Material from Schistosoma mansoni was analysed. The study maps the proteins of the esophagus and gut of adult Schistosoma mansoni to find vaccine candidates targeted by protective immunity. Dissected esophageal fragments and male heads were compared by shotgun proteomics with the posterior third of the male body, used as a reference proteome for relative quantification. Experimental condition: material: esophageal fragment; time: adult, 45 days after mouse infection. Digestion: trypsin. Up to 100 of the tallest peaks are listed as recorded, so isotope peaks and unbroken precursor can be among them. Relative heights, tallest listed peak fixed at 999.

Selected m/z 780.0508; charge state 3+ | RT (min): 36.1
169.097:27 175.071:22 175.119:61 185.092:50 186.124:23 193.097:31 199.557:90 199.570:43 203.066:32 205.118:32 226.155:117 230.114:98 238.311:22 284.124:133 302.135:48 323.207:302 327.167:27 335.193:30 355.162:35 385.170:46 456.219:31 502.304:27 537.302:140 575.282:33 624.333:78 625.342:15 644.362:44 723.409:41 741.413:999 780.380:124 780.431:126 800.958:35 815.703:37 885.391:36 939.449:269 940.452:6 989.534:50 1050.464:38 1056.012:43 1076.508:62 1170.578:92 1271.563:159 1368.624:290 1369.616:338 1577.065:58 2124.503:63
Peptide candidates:
- SAAPGETVSRPDHYEPPKVDSV	strong, 90%
Chemical formula: C101H156N28O36 | Calculated monoisotopic mass: 2337.1237 Da | Precursor error: +2.9 ppm | Bond coverage: 6 of 21 | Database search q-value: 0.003 | Protein: Small ribosomal subunit protein eS1 (G4M051) | Position in protein: 238-259 | Taxon: Schistosoma mansoni | Precursor neutral mass: 2337.131 Da
Annotation: y7 741.413; internal PPK 323.207; b10-NH3 939.449; internal PPKVD 537.302; internal PGE 284.124; b3 230.114; y10 1170.578; internal PPKVDS 624.333; y3-H2O 302.135; internal PGET 385.170; y6 644.362; y7-H2O 723.409; internal APGE 355.162; y2 205.118; internal SRPD 456.219; b4 327.167; internal PPKVDS 13C 625.342; b10-NH3 13C 940.452